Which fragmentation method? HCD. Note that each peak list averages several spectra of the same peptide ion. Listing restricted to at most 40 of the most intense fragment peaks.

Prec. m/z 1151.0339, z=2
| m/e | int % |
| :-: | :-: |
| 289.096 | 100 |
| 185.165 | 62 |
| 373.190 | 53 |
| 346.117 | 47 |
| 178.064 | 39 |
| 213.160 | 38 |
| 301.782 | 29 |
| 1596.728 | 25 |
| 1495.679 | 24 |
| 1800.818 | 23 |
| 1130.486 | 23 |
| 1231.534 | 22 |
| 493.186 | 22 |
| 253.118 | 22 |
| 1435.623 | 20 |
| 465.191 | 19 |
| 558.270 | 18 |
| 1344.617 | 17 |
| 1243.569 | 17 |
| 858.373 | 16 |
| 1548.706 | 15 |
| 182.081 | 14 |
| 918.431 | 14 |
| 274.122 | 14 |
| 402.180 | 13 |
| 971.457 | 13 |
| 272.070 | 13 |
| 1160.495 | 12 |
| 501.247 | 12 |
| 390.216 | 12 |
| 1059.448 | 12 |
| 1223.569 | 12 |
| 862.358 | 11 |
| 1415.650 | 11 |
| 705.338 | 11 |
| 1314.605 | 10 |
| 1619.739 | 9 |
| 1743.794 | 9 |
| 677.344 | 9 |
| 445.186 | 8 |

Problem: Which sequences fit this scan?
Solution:
#1 VIC[Carbamidomethyl]QGFTGSQGTFHSEQAIAY, very high

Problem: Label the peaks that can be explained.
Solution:
182.081,y1 +Y
253.118,y2 +A
918.431,y8
1223.569,y11 +GTF
1495.679,y14 +GSQ
1596.728,y15 +T
1743.794,y16 +F
1800.818,y17 +G
213.160,b2 +VI
373.190,b3 +C[Carbamidomethyl]
501.247,b4 +Q
558.270,b5 +G
705.338,b6 +F
185.165,a2
677.344,a6
346.117,C[Carbamidomethyl]QG internal
402.180,IC[Carbamidomethyl]Q internal
493.186,C[Carbamidomethyl]QGF internal

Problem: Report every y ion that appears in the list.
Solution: y1, y2, y8, y11, y14, y15, y16 and y17.